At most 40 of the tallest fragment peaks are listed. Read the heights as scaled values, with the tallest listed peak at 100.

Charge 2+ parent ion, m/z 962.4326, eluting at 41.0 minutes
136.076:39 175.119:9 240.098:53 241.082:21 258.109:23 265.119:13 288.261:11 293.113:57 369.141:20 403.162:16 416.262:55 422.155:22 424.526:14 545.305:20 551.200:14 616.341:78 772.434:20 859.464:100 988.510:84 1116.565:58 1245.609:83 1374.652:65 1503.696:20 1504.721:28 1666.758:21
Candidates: {"EQYEEEQESK[Formyl]AELQR": "probable, 90%"}
Modified residues: formylation on K10; Molecular formula: C79H122N22O34; Calculated mass: 1922.8494 Da; Mass error: +0.7 ppm; Neutral mass: 1922.851 Da; Order not fixed by the main ion series: E1-Q2, L13-Q14
Peak annotations: y7 at 859.464 | y8 at 988.510 | y10 at 1245.609 | y5 at 616.341 | y11 at 1374.652 | y9 at 1116.565 | internal YE at 293.113 | y3 at 416.262 | b2-H2O at 240.098 | immonium Y at 136.076 | b2 at 258.109 | internal YEE at 422.155 | b2-NH3 at 241.082 | y13 at 1666.758 | y4 at 545.305 | y12 at 1503.696 | y6 at 772.434 | b3-H2O at 403.162 | internal YEEE at 551.200 | internal YE-CO at 265.119 | y1 at 175.119

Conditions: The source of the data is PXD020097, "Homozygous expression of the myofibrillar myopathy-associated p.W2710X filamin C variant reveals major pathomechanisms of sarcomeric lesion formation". organism=Mus musculus. Sample conditions: material: soleus muscle fiber sarcoplasm, laser-microdissected; extract: tryptic digest. Digested with trypsin. The experiment used Q Exactive as its mass spectrometer.